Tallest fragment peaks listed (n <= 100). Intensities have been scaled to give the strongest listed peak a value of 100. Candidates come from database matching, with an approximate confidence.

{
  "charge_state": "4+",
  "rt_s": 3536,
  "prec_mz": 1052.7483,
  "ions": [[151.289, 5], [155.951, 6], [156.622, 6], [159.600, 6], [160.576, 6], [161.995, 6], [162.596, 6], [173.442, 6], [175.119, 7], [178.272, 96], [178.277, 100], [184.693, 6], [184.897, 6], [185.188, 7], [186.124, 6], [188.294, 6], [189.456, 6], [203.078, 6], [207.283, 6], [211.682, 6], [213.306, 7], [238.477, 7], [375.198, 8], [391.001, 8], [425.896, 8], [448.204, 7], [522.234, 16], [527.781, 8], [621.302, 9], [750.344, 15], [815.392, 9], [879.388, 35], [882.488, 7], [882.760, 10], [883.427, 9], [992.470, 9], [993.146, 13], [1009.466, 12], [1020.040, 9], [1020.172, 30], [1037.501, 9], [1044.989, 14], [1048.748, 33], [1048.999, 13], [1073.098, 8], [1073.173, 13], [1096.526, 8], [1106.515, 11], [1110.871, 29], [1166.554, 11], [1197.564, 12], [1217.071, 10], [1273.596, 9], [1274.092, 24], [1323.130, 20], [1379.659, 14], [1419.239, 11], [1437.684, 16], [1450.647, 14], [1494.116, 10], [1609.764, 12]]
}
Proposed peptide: IAINLGHYGDNIGEDTDKFQETNVLDTQNIEEVM(ox)AER, 90%
Modifications: oxidation on M34; Chemical formula: C178H279N49O67S; Mass error: -0.3 ppm; Matched intensity: 25%; Bonds covered: 13 of 36; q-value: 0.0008; Order not fixed by the main ion series: I1-Y8, G9-F19, Q20-N23, D26-Q28, A35-E36
Fragment annotation: 175.119 is y1 +R, 375.198 is y3 +AE, 522.234 is y4 +M(ox), 621.302 is y5 +V, 750.344 is y6 +E, 879.388 is y7 +E, 992.470 is y8 +I, 1106.515 is y9 +N, 1450.647 is y12 +DTQ, 882.488 is b8, 1037.501 is b19 2+, 1273.596 is b23 2+, 1323.130 is b24 2+ +V, 1379.659 is b25 2+ +L, 815.392 is y7-CH4SO, 1274.092 is b23 2+ isotope

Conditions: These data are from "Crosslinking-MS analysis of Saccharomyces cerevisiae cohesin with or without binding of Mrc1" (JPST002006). Taxonomy: Saccharomyces cerevisiae. Conditions of this sample: material: purified proteins (cohesin, Tof1-Csm3, Chl1); treatment: with Mrc1; extract: size exclusion chromatography crosslink enrichment; fraction: SEC fraction 7. Protein digestion was performed with trypsin. Analysis was carried out on Orbitrap Fusion Lumos.